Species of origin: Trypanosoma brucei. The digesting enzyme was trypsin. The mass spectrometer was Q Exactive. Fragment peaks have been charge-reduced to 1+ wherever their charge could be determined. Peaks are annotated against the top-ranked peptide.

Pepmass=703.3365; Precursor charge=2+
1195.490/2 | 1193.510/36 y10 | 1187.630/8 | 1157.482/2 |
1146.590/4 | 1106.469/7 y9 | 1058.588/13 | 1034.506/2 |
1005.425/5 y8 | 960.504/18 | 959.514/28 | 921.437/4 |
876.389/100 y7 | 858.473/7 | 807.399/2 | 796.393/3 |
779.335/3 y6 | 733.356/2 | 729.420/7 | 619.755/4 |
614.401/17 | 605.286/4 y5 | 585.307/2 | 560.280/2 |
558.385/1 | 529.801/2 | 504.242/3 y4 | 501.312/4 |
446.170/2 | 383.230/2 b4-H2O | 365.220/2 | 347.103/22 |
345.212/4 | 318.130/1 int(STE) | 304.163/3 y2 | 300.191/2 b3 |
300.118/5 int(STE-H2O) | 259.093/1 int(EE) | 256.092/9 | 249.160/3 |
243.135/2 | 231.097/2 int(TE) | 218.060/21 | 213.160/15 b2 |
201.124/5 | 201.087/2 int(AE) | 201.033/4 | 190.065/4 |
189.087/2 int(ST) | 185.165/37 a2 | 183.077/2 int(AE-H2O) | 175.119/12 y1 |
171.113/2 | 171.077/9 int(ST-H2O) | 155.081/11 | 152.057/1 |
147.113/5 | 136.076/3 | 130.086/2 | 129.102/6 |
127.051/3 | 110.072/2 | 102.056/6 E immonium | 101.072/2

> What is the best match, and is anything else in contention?
  LVSTEPC[Propionamide]TAEER [90%]